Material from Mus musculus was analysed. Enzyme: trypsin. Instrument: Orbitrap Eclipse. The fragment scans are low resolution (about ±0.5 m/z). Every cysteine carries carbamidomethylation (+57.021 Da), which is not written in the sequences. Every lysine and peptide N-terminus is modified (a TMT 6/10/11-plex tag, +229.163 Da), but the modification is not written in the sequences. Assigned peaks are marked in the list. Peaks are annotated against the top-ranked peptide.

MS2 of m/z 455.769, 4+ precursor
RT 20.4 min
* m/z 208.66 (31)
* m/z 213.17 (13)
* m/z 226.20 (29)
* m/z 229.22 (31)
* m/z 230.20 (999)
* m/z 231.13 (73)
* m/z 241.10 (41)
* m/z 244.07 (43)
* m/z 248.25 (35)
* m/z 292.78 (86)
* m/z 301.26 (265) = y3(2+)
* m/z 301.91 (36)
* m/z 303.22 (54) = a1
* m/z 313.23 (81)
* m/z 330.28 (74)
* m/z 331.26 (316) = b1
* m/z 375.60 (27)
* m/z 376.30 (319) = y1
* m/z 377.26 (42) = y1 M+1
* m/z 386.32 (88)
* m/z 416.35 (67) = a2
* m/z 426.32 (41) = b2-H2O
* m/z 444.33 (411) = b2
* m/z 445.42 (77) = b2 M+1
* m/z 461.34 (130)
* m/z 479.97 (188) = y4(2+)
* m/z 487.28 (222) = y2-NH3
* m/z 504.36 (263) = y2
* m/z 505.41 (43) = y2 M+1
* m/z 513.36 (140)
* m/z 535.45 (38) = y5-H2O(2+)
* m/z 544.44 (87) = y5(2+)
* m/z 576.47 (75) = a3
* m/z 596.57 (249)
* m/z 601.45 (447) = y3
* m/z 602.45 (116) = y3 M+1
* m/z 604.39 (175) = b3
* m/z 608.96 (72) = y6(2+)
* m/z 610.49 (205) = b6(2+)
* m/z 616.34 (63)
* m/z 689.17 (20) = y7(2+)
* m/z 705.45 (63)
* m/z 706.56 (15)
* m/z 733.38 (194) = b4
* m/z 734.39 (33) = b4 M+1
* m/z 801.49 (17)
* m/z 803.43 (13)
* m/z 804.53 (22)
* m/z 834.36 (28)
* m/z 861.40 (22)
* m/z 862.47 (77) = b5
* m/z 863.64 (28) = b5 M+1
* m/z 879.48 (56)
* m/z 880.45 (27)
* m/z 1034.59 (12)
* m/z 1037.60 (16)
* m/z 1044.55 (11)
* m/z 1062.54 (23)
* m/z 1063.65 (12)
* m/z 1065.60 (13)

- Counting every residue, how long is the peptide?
  Number of residues: 9.

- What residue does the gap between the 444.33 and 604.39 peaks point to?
  The spacing of 160.06 matches cysteine (C) with carbamidomethylation, whose residue mass is 160.03.

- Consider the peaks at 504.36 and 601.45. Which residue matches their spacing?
  The two peaks differ by 97.09; this matches proline (P), residue mass 97.05.

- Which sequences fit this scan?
  * TLCEEKPQK | secure, 99%

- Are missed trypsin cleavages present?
  Count: 0.